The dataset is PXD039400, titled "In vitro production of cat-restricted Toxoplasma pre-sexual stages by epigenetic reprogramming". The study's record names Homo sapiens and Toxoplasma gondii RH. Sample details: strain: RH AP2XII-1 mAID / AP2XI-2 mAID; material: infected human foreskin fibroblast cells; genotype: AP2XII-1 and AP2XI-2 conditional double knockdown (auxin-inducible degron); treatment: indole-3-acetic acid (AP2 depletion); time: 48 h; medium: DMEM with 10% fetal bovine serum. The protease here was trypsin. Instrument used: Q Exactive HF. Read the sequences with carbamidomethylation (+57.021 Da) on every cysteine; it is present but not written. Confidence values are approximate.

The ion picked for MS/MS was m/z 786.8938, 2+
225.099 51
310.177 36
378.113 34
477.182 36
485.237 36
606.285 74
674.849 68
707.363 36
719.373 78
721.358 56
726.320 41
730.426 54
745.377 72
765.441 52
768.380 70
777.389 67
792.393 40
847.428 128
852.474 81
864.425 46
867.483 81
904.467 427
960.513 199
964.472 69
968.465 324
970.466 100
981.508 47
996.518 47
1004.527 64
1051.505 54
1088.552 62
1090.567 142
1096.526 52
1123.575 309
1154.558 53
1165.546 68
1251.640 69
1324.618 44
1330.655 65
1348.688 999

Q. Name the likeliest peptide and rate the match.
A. SHPQYLQLGSASER
How sure: confident

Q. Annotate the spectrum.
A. y(12) = 1348.69; y(10) = 1123.58; y(9) = 960.51; y(8) = 847.43; y(7) = 719.37; y(6) = 606.29; y(11) = 1251.64; y(12)^2+ = 674.85; b(2) = 225.10

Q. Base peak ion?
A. The ion y(12) gives the peak at m/z 1348.688; it corresponds to the last 12 residues (PQYLQLGSASER), charge 1+.

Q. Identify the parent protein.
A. FF domain protein (BN1205_101280, A0A125YYA9, Toxoplasma gondii), residues 579 to 592.

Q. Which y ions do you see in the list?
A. y6, y7, y8, y9, y10, y11 and y12.